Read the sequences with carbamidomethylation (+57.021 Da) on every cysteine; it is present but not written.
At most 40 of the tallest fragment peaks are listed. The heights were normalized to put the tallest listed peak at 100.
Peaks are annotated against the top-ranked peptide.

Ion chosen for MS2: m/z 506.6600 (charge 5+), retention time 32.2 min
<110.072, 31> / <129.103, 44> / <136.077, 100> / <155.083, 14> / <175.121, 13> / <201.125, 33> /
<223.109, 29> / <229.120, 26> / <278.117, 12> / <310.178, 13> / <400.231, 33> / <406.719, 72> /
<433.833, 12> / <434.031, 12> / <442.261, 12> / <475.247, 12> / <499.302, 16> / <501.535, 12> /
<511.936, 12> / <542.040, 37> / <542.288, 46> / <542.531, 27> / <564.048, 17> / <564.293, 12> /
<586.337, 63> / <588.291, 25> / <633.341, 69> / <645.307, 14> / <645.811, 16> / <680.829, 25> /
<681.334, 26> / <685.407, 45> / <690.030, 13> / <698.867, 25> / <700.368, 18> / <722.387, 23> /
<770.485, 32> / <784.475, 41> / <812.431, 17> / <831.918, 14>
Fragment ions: 175.121 (y1); 442.261 (y8^2); 633.341 (y12^2); 698.867 (y13^2); 511.936 (y14^3); 690.030 (y19^3); 722.387 (y20^3); 433.833 (y20^5); 278.117 (b2); 110.072 (immonium H); 136.077 (immonium Y); 434.031 (y20^5 iso1)
Proposed peptide: YNSPGLHVQHMGTSHGITRPSPR (prob. 90%)
Modified residues: none; Chemical formula: C108H169N37O32S; Error: +7.1 ppm; Species: Homo sapiens; Observed mass: 2528.264 Da; Order not shown by the fragments: Y1-N2, G5-Q9, G12-H15, G16-P22

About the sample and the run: Species: Homo sapiens. Fragmentation: HCD.